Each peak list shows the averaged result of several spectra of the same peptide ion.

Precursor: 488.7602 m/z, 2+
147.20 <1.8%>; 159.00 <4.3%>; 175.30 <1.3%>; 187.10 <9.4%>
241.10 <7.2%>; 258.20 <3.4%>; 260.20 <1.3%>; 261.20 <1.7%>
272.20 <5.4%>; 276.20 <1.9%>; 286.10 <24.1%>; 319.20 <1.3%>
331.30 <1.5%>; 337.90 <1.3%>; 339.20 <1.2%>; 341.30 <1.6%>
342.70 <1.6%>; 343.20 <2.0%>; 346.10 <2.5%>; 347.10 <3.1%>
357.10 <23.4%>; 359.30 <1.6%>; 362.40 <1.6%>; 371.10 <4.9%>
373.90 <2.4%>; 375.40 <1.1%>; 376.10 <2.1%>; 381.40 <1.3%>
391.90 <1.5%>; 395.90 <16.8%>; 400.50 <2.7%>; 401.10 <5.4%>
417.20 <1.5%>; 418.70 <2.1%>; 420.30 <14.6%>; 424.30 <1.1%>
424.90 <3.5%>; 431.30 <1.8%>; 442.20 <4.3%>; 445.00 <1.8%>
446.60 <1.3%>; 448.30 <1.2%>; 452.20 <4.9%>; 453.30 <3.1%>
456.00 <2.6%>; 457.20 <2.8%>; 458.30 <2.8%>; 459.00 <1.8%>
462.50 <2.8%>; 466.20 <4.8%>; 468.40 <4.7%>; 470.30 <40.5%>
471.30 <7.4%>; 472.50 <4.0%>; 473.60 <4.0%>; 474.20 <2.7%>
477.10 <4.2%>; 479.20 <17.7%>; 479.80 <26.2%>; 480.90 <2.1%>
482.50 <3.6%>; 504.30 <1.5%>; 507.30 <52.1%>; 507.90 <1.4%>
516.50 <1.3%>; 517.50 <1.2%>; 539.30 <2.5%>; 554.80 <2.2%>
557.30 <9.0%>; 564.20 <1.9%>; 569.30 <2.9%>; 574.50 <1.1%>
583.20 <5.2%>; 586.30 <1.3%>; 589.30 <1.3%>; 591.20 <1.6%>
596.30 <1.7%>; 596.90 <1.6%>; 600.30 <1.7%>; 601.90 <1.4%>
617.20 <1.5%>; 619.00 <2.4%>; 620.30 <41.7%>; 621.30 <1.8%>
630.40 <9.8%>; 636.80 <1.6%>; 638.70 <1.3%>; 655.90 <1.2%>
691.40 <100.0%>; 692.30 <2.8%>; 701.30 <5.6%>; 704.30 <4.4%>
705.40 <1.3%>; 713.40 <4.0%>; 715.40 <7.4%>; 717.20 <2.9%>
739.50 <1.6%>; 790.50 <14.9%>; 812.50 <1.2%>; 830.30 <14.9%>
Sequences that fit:
* DAVAISC[Carbamidomethyl]IK: very strong, 99%
Mods: carbamidomethylation on C7; Formula: C41H73N11O14S; Calculated mass: 975.5059 Da; Protein match: Glycerol-3-phosphate dehydrogenase [NAD(+)] 2 (gpd2, Q09845); Residues: 138-146; Organism: Schizosaccharomyces pombe
Ions assigned: y6 at 691.40 | y4 at 507.30 | y5 at 620.30 | b5 at 470.30 | p-H2O^2+ at 479.80 | b3 at 286.10 | b4 at 357.10 | y7^2+ at 395.90 | y7 at 790.50 | b8 at 830.30 | y3 at 420.30 | b2 at 187.10 | b6 at 557.30 | b5 isotope at 471.30 | b5-H2O at 452.20 | a2 at 159.00 | a3 at 258.20 | y6 isotope at 692.30 | b6-H2O at 539.30 | y5 isotope at 621.30

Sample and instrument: The material is from Schizosaccharomyces pombe. Fragmentation | CID. Expect fragment mass errors of up to 0.5 m/z.